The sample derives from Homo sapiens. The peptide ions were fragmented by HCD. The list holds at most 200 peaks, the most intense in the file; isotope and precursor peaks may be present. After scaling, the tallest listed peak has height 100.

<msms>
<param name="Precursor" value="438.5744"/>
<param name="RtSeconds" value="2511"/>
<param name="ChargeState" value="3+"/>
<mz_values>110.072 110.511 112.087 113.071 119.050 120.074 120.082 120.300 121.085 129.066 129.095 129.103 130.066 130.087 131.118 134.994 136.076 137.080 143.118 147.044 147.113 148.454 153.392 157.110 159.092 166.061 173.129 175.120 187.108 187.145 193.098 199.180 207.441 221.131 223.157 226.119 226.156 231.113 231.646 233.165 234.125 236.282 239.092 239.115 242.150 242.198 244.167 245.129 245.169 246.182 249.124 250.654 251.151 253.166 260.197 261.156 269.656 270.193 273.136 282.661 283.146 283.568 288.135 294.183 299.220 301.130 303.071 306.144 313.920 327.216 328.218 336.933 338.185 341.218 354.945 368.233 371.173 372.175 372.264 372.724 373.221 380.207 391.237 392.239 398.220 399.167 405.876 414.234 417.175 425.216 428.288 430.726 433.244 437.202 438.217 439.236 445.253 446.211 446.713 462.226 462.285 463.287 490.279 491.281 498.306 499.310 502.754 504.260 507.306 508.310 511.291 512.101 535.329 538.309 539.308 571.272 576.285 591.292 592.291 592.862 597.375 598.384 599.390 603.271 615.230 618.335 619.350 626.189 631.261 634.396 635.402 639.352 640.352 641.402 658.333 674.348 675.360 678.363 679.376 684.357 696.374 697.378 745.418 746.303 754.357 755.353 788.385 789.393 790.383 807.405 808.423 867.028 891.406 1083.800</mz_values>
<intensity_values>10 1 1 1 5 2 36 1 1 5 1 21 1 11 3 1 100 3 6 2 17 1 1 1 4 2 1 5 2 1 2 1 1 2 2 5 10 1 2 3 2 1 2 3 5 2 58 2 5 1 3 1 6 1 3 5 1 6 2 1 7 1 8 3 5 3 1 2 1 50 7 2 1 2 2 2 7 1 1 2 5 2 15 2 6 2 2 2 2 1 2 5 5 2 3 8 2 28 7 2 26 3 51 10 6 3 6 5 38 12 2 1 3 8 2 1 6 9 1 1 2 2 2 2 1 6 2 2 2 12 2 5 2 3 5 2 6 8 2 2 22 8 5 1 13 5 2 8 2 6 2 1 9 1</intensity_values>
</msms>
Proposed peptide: RLGYQGTFFPK
Confidence in the match: confident
Modified residues: none; Formula: C63H92N16O15; Bonds covered: 9 of 10; Taxon: Homo sapiens; Neutral mass: 1312.701 Da; Stretches of unproven order: R1-L2
Peak annotations:
  147.11 y1
  244.17 y2
  391.24 y3
  538.31 y4
  269.66 y4++
  639.35 y5
  696.37 y6
  270.19 b2
  327.22 b3
  490.28 b4
  618.34 b5
  675.36 b6
  338.19 b6++
  129.10 y1-H2O
  130.09 y1-NH3
  226.16 y2-H2O
  678.36 y6-H2O
  807.41 y7-NH3
  253.17 b2-NH3
  658.33 b6-NH3
  242.20 a2
  299.22 a3
  462.29 a4
  221.13 internal-TF-CO
  231.11 internal-TF-H2O
  245.13 internal-FP
  249.12 internal-TF
  288.14 internal-GTF-H2O
  306.14 internal-GTF
  112.09 imm R-NH3
  120.08 imm F
  136.08 imm Y
  121.09 imm F M+1
  137.08 imm Y M+1
  245.17 y2 M+1
  328.22 b3 M+1
  392.24 y3 M+1
  463.29 a4 M+1
  491.28 b4 M+1
  539.31 y4 M+1
  640.35 y5 M+1
  697.38 y6 M+1